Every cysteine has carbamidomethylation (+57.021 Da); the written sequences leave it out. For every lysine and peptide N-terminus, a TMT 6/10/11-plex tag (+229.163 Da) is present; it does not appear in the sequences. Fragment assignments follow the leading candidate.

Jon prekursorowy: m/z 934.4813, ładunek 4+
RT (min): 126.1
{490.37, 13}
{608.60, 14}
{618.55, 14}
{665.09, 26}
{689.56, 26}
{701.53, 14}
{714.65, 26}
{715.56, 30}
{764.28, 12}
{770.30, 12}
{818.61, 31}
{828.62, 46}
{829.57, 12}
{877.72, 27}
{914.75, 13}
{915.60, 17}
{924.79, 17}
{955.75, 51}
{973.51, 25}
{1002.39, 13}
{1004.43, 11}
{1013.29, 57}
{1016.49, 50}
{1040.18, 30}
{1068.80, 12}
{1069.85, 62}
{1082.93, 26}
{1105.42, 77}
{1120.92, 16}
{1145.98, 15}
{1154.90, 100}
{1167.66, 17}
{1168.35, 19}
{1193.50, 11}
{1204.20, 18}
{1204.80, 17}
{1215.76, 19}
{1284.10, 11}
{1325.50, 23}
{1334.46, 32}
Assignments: no assignments
Hits: no reliable match
Precursor neutral mass: 3733.896 Da

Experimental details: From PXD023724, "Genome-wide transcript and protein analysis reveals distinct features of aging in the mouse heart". Sampled organism(s): Mus musculus. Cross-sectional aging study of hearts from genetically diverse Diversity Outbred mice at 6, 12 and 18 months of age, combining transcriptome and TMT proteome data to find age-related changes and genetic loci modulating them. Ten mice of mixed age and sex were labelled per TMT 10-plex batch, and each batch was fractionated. The sample was digested using trypsin. Spectra from Orbitrap Fusion, fragmentation method CID. Fragment tolerance: 0.5 m/z.